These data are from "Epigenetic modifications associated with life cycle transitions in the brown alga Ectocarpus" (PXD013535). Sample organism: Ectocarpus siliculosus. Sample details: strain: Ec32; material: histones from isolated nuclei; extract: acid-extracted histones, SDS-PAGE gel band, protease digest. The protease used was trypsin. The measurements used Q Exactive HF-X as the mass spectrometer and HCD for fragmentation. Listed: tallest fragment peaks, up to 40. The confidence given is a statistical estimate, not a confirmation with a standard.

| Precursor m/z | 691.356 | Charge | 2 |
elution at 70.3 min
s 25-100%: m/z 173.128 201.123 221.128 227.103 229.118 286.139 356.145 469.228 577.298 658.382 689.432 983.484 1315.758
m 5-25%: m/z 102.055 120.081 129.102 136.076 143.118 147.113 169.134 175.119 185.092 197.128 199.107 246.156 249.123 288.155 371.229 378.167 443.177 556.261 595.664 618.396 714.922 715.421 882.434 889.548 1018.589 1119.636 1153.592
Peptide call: VEGLTGGIEYLCK
Confidence in the match: very likely, 85%
Mods: none
Chemical formula: C61H100N14O20S
Calculated monoisotopic mass: 1380.6959 Da
Share of listed intensity explained: 33%
Cleavages seen: 5 of 12
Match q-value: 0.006
Organism: Ectocarpus siliculosus
Annotated peaks: 147.113 is y1 | 882.434 is y8 | 983.484 is y9 | 1153.592 is y11 | 577.298 is y11(2+) | 229.118 is b2 | 286.139 is b3 | 129.102 is y1-H2O | 201.123 is a2 | 102.055 is imm E | 136.076 is imm Y